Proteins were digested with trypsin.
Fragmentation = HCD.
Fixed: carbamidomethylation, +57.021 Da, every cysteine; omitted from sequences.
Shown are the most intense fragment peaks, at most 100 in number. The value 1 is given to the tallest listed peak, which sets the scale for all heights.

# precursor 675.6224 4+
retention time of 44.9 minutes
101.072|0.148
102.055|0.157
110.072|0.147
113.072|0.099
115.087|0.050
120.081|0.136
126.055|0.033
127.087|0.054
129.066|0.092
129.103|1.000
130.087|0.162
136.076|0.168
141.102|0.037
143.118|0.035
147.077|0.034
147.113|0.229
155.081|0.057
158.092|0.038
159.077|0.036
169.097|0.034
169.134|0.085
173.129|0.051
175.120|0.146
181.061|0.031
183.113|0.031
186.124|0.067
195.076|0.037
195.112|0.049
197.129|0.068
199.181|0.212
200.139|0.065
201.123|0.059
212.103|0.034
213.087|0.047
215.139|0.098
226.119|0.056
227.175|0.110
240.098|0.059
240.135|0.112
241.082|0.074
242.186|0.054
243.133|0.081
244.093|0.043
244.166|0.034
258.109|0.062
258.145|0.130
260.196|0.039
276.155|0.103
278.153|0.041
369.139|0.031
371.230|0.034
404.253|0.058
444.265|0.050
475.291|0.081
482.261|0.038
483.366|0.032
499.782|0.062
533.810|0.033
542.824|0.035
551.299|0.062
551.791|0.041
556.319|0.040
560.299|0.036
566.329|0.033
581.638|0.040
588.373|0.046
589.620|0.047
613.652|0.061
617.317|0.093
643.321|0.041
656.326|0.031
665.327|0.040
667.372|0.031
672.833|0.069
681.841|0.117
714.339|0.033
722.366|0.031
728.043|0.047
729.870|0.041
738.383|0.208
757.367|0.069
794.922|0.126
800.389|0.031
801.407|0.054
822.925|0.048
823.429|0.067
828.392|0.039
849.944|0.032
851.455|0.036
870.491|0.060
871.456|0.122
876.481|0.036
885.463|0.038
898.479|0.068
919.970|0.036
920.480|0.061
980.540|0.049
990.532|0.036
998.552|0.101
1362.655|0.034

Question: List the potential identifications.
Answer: LKKLEEEQIILEDQNCKLAKEK
Confidence: high

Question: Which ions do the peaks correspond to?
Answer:
mz,ion
101.072,imm Q
102.055,imm E
129.103,y1-H2O
130.087,y1-NH3
147.113,y1
242.186,b2
258.145,y2-H2O
276.155,y2
371.230,b6^2
404.253,y3
475.291,y4
483.366,b4
499.782,b8^2
551.299,y9-NH3^2
556.319,b9^2
588.373,y5
617.317,y10^2
672.833,y11-H2O^2
681.841,y11^2
729.870,y12-NH3^2
738.383,y12^2
794.922,y13^2
851.455,y14^2
870.491,b7
876.481,y7
980.540,b8-H2O
990.532,y8
998.552,b8
1362.655,y11

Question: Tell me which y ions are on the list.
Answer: y1, y2, y3, y4, y5, y7, y8, y10, y11, y12, y13 and y14.

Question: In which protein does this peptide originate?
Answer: Myosin-9 (MYH9, P35579), residues 973 to 994.